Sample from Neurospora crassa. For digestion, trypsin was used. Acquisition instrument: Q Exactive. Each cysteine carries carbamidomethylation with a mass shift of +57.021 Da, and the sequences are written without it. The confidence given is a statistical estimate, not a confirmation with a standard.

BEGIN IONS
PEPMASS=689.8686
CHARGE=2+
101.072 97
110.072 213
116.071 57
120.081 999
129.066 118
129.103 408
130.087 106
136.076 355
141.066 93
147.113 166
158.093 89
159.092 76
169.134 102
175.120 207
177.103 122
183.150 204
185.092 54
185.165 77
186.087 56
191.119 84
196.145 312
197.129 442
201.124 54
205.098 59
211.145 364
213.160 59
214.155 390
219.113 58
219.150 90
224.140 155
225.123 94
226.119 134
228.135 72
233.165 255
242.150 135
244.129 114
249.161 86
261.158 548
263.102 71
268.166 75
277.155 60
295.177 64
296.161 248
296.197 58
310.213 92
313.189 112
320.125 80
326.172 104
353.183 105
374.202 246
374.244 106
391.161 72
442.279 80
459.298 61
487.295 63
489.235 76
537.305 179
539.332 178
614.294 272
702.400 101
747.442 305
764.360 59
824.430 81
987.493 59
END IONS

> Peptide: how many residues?
Its length is 12 residues.

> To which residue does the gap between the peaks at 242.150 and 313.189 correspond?
It works out to 71.039, which fits alanine (A) (residue mass 71.037).

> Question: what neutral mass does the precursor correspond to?
1377.723 Da = 2 × (m/z − 1.00728).

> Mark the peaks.
147.113: y1 +K; 261.158: y2 +N; 374.244: y3 +I; 537.305: y4 +Y; 747.442: y6 +PL; 242.150: b2 +QL; 313.189: b3 +A; 129.103: y1-H2O; 130.087: y1-NH3; 244.129: y2-NH3; 224.140: b2-H2O; 225.123: b2-NH3; 295.177: b3-H2O; 296.161: b3-NH3; 353.183: b4-NH3; 614.294: b6-H2O; 824.430: b8-H2O; 987.493: b9-H2O; 101.072: a1; 214.155: a2; 129.066: internal AG; 177.103: internal GF-CO; 183.150: internal PL-CO; 205.098: internal GF; 211.145: internal PL; 228.135: internal IN; 249.161: internal LY-CO; 263.102: internal FD; 277.155: internal LY; 320.125: internal GFD; 326.172: internal DPL; 391.161: internal AGFD; 487.295: internal PLYI; 489.235: internal DPLY; 120.081: imm(F); 136.076: imm(Y)

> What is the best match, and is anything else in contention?
QLAGFDPLYINK, firm, 99%

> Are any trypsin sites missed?
No missed sites.

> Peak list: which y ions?
y1, y2, y3, y4 and y6.